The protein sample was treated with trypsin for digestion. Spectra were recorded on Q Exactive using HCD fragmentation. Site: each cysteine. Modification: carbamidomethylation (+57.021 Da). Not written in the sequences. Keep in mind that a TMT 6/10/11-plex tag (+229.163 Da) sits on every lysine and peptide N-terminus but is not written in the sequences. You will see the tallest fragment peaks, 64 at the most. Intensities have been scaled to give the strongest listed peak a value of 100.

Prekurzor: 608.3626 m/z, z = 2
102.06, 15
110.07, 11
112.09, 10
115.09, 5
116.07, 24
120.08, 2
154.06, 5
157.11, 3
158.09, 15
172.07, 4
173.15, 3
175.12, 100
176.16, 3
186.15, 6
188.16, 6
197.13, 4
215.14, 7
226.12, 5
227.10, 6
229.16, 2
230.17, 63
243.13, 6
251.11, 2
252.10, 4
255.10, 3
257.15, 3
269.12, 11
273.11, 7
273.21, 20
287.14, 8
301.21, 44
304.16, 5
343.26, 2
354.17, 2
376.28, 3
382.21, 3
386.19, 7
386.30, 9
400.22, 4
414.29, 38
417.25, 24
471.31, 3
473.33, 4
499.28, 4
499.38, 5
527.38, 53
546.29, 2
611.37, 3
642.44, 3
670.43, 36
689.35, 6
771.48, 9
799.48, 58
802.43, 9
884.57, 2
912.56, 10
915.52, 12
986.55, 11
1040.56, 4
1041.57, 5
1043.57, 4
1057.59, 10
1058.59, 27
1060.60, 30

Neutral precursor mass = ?
1214.711 Da, from (m/z − 1.00728) × 2.

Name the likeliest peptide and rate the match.
ALLE[+14.0157]EIER
Confidence in the match: 90%
Other possibilities: none

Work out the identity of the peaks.
immonium E = 102.06 | immonium R-NH3 = 112.09 | y1-H2O = 157.11 | y1-NH3 = 158.09 | y1 = 175.12 | internal EI-CO = 215.14 | internal LE[+14.0157]-CO = 229.16 | cleaved tag = 230.17 | internal EI = 243.13 | internal E[+14.0157]E-H2O = 255.10 | internal LE[+14.0157] = 257.15 | internal E[+14.0157]E = 273.11 | a1 = 273.21 | y2-NH3 = 287.14 | b1 = 301.21 | y2 = 304.16 | internal LE[+14.0157]E = 386.19 | a2 = 386.30 | y3-NH3 = 400.22 | b2 = 414.29 | y3 = 417.25 | internal LLE[+14.0157]E = 499.28 | a3 = 499.38 | b3 = 527.38 | y4 = 546.29 | a4 = 642.44 | b4 = 670.43 | y5 = 689.35 | a5 = 771.48 | b5 = 799.48 | y6 = 802.43 | a6 = 884.57 | b6 = 912.56 | y7 = 915.52

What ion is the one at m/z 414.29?
The peak at m/z 414.29 is b2: the first 2 residues (AL), charge 1+.

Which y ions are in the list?
y1, y2, y3, y4, y5, y6 and y7.

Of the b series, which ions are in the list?
b1, b2, b3, b4, b5 and b6.

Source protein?
Plectin (Plec, Q9QXS1), residues 1398 to 1405; it is shared, with other genes numbering 1.